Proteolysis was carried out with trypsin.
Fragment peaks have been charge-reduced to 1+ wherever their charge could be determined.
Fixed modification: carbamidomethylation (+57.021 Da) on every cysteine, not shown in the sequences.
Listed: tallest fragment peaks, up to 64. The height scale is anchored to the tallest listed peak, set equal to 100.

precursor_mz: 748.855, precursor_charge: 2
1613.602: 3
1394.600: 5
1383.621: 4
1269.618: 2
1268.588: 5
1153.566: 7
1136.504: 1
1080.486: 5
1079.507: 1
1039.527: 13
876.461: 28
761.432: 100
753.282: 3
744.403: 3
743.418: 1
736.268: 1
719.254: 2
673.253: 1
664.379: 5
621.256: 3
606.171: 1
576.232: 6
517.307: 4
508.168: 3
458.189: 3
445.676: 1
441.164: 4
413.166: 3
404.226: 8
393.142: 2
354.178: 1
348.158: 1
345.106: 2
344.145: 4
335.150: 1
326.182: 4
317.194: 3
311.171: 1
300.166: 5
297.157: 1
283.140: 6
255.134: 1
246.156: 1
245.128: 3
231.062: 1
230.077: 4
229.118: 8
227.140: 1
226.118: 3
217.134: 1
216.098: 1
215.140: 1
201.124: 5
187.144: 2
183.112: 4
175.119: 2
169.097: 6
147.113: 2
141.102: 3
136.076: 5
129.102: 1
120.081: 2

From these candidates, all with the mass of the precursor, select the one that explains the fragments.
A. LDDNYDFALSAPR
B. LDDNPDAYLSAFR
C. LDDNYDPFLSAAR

LDDNYDPFLSAAR, candidate C. Totals of matched b and y ions: 12 for A, 8 for B and 16 for C.

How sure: 0.99
What each peak is: y7 at 761.432, y8 at 876.461, y9 at 1039.527, b2 at 229.118, y4 at 404.226, y10 at 1153.566, a2 at 201.124, Y immonium at 136.076, y3-NH3 at 300.166, y6 at 664.379, y11 at 1268.588, y12 at 1383.621, y5 at 517.307, b3 at 344.145, b4-NH3 at 441.164, DN internal at 230.077, b5 at 621.256, b4 at 458.189, DDNY internal at 508.168, y3 at 317.194, PF internal at 245.128, y7-NH3 at 744.403, DDN internal at 345.106, F immonium at 120.081, y1 at 175.119, DNY internal at 393.142, b6-NH3 at 719.254, PF-CO internal at 217.134, y7-H2O at 743.418, y2 at 246.156, DD internal at 231.062